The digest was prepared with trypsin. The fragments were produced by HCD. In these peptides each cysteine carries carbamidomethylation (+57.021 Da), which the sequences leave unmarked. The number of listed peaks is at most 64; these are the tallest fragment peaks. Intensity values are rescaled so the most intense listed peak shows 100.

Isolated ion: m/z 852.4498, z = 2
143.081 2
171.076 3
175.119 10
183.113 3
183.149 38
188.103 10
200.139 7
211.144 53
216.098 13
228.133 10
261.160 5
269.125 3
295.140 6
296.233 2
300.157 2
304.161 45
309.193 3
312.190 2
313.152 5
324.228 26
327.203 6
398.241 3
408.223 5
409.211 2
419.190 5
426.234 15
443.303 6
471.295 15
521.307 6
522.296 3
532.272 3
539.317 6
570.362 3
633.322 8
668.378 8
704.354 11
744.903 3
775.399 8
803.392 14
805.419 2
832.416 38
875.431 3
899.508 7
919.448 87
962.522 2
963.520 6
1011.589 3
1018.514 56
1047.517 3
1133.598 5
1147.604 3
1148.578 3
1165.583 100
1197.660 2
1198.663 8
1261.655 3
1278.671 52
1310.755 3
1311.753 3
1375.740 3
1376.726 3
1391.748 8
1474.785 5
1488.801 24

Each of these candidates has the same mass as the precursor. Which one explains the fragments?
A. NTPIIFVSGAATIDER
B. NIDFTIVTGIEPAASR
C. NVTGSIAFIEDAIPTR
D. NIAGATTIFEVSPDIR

NTPIIFVSGAATIDER, candidate A. The matched b and y ions number 19 for A, 3 for B, 1 for C and 3 for D.

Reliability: very strong, 99%
What each peak is:
143.08: int. AA
175.12: y1
183.15: int. PI-CO
188.10: a2
211.14: int. PI
216.10: b2
261.16: int. IF
295.14: b3-H2O
304.16: y2
312.19: int. TPI
313.15: b3
324.23: int. PII
398.24: a4
408.22: b4-H2O
409.21: b4-NH3
419.19: y3
426.23: b4
471.30: int. PIIF
521.31: b5-H2O
522.30: b5-NH3
532.27: y4
539.32: b5
570.36: int. PIIFV
633.32: y5
668.38: b6-H2O
704.35: y6
744.90: y14²⁺
775.40: y7
832.42: y8
919.45: y9
1018.51: y10
1165.58: y11
1261.66: y12-NH3
1278.67: y12
1391.75: y13
1488.80: y14